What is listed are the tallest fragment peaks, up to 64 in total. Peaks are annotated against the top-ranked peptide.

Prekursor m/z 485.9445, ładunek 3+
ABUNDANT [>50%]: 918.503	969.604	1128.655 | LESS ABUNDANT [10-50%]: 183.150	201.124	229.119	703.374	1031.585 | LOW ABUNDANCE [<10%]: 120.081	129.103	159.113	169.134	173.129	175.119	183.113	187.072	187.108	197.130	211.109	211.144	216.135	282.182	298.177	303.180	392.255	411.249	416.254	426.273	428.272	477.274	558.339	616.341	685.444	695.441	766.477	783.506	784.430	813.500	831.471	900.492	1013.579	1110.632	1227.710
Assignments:
m/z 175.119: y1 +R
m/z 303.180: y2 +Q
m/z 616.341: y5 +EAL
m/z 703.374: y6 +S
m/z 831.471: y7 +K
m/z 918.503: y8 +S
m/z 1031.585: y9 +I
m/z 1227.710: y11 +VP
m/z 229.119: b2 +EV
m/z 900.492: y8-H2O
m/z 1013.579: y9-H2O
m/z 1110.632: y10-H2O
m/z 211.109: b2-H2O
m/z 201.124: a2
m/z 169.134: internal VP-CO
m/z 183.150: internal PI-CO
m/z 197.130: internal VP
m/z 211.144: internal PI
m/z 216.135: internal SK
m/z 298.177: internal PIS
m/z 416.254: internal ISKS
m/z 426.273: internal PISK
Candidate sequences: {"EVVPISKSEALQR": "99%"}
Modifications: none | Calculated monoisotopic mass: 1454.8093 Da | Matched intensity: 51% | Bonds covered: 8 of 12 | Observed mass: 1454.812 Da

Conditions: The origin of the sample is Homo sapiens. Measurement was carried out with no protease digestion. Recorded on orbitrap.